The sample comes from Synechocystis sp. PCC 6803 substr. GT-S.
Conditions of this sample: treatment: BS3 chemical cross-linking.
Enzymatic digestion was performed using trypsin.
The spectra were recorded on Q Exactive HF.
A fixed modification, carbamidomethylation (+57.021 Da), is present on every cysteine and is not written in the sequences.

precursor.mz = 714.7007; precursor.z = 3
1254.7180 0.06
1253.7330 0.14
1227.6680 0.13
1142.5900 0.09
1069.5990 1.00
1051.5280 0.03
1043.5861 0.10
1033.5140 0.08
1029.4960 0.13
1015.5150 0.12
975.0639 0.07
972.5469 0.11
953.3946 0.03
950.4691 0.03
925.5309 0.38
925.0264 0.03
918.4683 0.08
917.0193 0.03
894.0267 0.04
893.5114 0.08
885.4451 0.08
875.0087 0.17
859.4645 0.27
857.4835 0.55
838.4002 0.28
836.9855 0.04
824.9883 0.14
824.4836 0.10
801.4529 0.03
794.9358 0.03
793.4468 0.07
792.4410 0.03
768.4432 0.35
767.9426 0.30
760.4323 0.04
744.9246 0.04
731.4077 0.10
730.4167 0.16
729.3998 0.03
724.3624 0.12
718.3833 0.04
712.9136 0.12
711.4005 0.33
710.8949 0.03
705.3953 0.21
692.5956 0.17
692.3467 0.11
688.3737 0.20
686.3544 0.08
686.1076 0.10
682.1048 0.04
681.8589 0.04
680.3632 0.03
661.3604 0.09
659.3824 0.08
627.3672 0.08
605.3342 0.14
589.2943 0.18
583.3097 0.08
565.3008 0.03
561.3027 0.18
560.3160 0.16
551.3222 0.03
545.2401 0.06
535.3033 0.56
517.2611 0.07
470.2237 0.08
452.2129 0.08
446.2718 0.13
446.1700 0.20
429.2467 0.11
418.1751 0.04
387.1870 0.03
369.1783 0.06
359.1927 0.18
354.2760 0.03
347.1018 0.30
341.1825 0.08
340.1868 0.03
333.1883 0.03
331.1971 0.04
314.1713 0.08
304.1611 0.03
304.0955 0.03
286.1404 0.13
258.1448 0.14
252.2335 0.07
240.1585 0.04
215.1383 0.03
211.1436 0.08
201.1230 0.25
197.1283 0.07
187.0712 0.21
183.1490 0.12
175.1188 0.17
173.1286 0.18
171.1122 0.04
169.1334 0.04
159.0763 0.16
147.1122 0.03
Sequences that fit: {"(carb)-GMDVVDTGAPISVPVGTGTLGR": "tentative"}
Precursor neutral mass: 2141.080 Da
Assignments: y1 (175.12), b3 (347.10), a4 (418.18), y9++ (429.25), b4 (446.17), y4 (446.27), b5 (545.24), y13++ (627.37), y7 (661.36), y8 (760.43), y9 (857.48), y11 (1043.59), y13 (1253.73)